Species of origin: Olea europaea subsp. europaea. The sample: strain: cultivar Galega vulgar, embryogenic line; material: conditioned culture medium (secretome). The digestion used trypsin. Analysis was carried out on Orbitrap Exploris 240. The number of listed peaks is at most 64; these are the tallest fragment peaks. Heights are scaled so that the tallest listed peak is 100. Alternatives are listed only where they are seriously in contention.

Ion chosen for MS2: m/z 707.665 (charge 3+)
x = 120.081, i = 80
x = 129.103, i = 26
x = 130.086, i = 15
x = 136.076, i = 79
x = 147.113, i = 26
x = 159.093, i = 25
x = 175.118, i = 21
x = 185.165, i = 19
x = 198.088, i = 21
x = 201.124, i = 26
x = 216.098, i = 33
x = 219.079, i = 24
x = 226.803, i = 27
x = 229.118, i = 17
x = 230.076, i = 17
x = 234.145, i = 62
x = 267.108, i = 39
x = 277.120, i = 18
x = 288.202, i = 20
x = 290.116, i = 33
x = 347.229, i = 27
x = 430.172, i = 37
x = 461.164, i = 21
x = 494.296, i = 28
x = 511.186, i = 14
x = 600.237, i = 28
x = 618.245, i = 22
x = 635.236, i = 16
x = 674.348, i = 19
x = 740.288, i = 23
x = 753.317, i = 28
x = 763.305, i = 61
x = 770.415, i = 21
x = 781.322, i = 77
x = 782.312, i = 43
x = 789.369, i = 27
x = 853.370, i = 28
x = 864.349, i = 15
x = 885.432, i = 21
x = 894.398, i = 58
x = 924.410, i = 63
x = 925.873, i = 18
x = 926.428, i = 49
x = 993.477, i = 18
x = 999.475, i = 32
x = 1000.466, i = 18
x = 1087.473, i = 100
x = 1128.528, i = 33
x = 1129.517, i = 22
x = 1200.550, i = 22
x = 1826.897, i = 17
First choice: EHYSTYIVENDFEFISK (0.99)
Modifications: none | Chemical formula: C98H137N21O32 | Calculated monoisotopic mass: 2119.9739 Da | Cleavages seen: 13 of 16 | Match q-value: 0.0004 | From protein: Glucan 1,3-beta-glucosidase A-like (OLEA9_A033224, A0A8S0SUE5) | Location: 87-103 | Species: Olea europaea | Measured neutral mass: 2119.973 Da | Stretches of unproven order: E1-H2, S4-T5, F12-E13
Ions assigned:
x = 120.081, i = 80, label = imm. F
x = 129.103, i = 26, label = y1-18
x = 130.086, i = 15, label = y1-17
x = 136.076, i = 79, label = imm. Y
x = 147.113, i = 26, label = y1
x = 159.093, i = 25, label = n/a
x = 175.118, i = 21, label = n/a
x = 185.165, i = 19, label = n/a
x = 198.088, i = 21, label = n/a
x = 201.124, i = 26, label = int(IS)
x = 216.098, i = 33, label = n/a
x = 219.079, i = 24, label = n/a
x = 226.803, i = 27, label = n/a
x = 229.118, i = 17, label = int(VE)
x = 230.076, i = 17, label = int(ND)
x = 234.145, i = 62, label = y2
x = 267.108, i = 39, label = b2
x = 277.120, i = 18, label = int(FE)
x = 288.202, i = 20, label = n/a
x = 290.116, i = 33, label = n/a
x = 347.229, i = 27, label = y3
x = 430.172, i = 37, label = b3
x = 461.164, i = 21, label = n/a
x = 494.296, i = 28, label = y4
x = 511.186, i = 14, label = n/a
x = 600.237, i = 28, label = b5-18
x = 618.245, i = 22, label = b5
x = 635.236, i = 16, label = n/a
x = 674.348, i = 19, label = n/a
x = 740.288, i = 23, label = n/a
x = 753.317, i = 28, label = a6
x = 763.305, i = 61, label = b6-18
x = 770.415, i = 21, label = y6
x = 781.322, i = 77, label = b6
x = 782.312, i = 43, label = n/a
x = 789.369, i = 27, label = n/a
x = 853.370, i = 28, label = n/a
x = 864.349, i = 15, label = n/a
x = 885.432, i = 21, label = y7
x = 894.398, i = 58, label = b7
x = 924.410, i = 63, label = n/a
x = 925.873, i = 18, label = n/a
x = 926.428, i = 49, label = n/a
x = 993.477, i = 18, label = b8
x = 999.475, i = 32, label = y8
x = 1000.466, i = 18, label = n/a
x = 1087.473, i = 100, label = n/a
x = 1128.528, i = 33, label = y9
x = 1129.517, i = 22, label = n/a
x = 1200.550, i = 22, label = n/a
x = 1826.897, i = 17, label = n/a